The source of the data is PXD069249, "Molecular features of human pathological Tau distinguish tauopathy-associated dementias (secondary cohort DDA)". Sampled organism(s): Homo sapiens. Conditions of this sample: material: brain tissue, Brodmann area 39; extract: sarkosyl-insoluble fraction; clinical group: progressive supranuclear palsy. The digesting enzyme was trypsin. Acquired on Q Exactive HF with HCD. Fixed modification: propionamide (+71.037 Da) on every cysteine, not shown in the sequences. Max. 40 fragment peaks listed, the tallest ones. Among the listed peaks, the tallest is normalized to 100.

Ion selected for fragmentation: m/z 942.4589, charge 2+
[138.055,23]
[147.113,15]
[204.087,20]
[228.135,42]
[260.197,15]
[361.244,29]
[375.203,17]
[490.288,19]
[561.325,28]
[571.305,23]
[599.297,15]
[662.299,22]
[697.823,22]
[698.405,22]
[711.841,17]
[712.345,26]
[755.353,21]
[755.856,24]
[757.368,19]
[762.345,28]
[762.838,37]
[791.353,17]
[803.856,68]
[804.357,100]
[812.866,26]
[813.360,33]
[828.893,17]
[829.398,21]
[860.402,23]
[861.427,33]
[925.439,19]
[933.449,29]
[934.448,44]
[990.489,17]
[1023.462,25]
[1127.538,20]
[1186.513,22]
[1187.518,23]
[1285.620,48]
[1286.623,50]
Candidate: LNFSHGTHEYHAETIK
ID confidence: 0.99
Not ruled out: nothing close
Elemental formula: C84H122N24O26 | Monoisotopic mass: 1882.8962 Da | Error: +3.7 ppm | Backbone bonds with an ion: 13 of 15 | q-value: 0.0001 | From protein: Pyruvate kinase PKM (PKM, P14618) | Residues: 74-89 | Taxon: Homo sapiens | Precursor neutral mass: 1882.903 Da | Order not fixed by the main ion series: L1-N2, G6-T7
Peak identities: 804.357 (b14-NH3(2+)), 803.856 (b14-H2O(2+)), 1286.623 (y11 iso1), 1285.620 (y11), 228.135 (b2), 933.449 (precursor-H2O(2+)), 361.244 (y3), 561.325 (y5), 762.345 (b13(2+)), 812.866 (b14(2+)), 712.345 (y12(2+) iso1), 1023.462 (b9), 755.856 (y13(2+) iso1), 1187.518 (b10 iso1), 860.402 (b15-H2O(2+)), 1186.513 (b10), 697.823 (b12(2+)), 662.299 (b11(2+)), 829.398 (y14(2+) iso1), 755.353 (y13(2+)), 1127.538 (y9), 757.368 (b7), 490.288 (y4), 711.841 (y12(2+)), 828.893 (y14(2+)), 375.203 (b3), 990.489 (y8), 599.297 (b5), 260.197 (y2), 147.113 (y1)